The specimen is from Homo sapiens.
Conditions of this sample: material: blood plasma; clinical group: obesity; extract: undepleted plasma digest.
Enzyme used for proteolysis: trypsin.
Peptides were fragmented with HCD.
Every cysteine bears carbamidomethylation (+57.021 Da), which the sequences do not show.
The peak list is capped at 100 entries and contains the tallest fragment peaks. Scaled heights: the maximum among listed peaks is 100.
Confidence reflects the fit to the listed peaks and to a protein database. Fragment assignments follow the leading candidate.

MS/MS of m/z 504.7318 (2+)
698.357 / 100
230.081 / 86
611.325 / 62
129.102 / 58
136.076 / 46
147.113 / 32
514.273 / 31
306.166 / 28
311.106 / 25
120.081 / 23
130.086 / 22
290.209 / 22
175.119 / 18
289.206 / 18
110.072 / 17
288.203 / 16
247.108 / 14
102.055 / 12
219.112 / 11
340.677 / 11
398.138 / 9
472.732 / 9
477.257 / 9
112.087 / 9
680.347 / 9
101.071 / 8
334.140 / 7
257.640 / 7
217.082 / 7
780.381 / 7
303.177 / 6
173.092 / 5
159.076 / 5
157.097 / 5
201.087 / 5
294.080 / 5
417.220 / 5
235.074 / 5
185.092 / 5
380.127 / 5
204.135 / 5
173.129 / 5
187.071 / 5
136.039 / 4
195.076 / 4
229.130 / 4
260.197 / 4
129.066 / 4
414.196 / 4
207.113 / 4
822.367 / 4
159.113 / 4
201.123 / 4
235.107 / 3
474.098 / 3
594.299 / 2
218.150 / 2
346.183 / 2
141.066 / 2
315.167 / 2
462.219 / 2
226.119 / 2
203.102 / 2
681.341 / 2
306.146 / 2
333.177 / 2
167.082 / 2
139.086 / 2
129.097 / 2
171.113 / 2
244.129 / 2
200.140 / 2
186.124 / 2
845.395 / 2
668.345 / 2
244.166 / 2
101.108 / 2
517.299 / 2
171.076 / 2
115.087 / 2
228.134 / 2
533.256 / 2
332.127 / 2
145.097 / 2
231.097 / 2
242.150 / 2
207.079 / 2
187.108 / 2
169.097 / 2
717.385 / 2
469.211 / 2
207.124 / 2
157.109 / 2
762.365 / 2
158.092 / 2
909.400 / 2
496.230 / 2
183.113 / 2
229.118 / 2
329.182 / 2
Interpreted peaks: {"112.087": "R-17 immonium", "136.076": "Y immonium", "157.109": "y1-18", "158.092": "y1-17", "175.119": "y1", "226.119": "int(PAG)", "247.108": "b2-64", "257.640": "y5(2+)", "306.166": "y6(2+)", "311.106": "b2", "332.127": "int(M(ox)SP)", "334.140": "b3-64", "340.677": "y7-18(2+)", "346.183": "y3", "380.127": "b3-18", "398.138": "b3", "414.196": "y8-18(2+)", "417.220": "y4", "472.732": "precursor-64(2+)", "514.273": "y5", "594.299": "y6-17", "611.325": "y6", "680.347": "y7-18", "698.357": "y7", "845.395": "y8"}
Match: YM(ox)SPPAGNR (99%)
PTMs: oxidation on M2
Chemical formula: C42H65N13O14S
Theoretical neutral mass: 1007.4495 Da
Precursor error: -0.4 ppm
Intensity explained: 44%
Backbone bonds with an ion: 7 of 8
Taxon: Homo sapiens
Observed mass: 1007.449 Da